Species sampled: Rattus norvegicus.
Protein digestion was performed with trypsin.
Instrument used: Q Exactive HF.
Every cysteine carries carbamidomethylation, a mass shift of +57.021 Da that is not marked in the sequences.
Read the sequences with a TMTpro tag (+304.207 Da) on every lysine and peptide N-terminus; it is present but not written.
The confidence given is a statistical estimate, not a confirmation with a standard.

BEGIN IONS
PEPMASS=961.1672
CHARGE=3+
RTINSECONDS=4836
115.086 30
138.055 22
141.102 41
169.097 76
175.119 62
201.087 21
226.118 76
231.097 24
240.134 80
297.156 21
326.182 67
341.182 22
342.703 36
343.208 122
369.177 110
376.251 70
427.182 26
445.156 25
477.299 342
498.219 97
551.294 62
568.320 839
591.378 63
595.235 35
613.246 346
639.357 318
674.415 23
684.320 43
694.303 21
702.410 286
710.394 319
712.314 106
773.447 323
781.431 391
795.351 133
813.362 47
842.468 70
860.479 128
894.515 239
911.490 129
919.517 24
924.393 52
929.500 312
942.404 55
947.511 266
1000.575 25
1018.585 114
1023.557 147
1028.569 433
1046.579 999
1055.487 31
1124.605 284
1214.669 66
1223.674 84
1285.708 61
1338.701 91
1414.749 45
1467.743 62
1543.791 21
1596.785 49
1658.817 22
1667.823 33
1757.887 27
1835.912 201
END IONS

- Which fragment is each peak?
  175.119 (y1), 343.208 (y3), 568.320 (y6), 639.357 (y7), 710.394 (y8), 781.431 (y9), 894.515 (y10), 1023.557 (y11), 1124.605 (y12), 1223.674 (y13), 1338.701 (y14), 1467.743 (y15), 1596.785 (y16), 1667.823 (y17), 1835.912 (y19), 376.251 (b1), 477.299 (b2), 702.410 (b4), 773.447 (b5), 860.479 (b6), 947.511 (b7), 1046.579 (b8), 1214.669 (b10), 1285.708 (b11), 1414.749 (b12), 1543.791 (b13), 1658.817 (b14), 1757.887 (b15), 326.182 (y3-NH3), 551.294 (y6-NH3), 842.468 (b6-H2O), 929.500 (b7-H2O), 1028.569 (b8-H2O), 674.415 (a4), 919.517 (a7), 1018.585 (a8), 141.102 (int(PA-CO)), 169.097 (int(PA)), 201.087 (int(AE)), 226.118 (int(PQ)), 231.097 (int(TE)), 240.134 (int(PAA)), 297.156 (int(PQA)), 369.177 (int(PAAE)), 445.156 (int(AEED)), 498.219 (int(PAAEE)), 613.246 (int(PAAEED))

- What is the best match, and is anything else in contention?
  ATPQASSVPAAEEDVTEIAAAPGAPAR
Conf.: 0.99

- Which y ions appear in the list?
  y1, y3, y6, y7, y8, y9, y10, y11, y12, y13, y14, y15, y16, y17 and y19.

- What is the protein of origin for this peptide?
  Growth arrest-specific 2 like 1 (Predicted), isoform CRA_b (Gas2l1, A6IKK5), residues 170 to 196 (not unique: other genes encoding it, 1).

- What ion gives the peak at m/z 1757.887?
  The m/z 1757.887 peak is b15, meaning the first 15 residues (ATPQASSVPAAEEDV), charge 1+.

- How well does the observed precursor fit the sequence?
  Referenced to the computed m/z of 961.1669, the error is +0.3 ppm.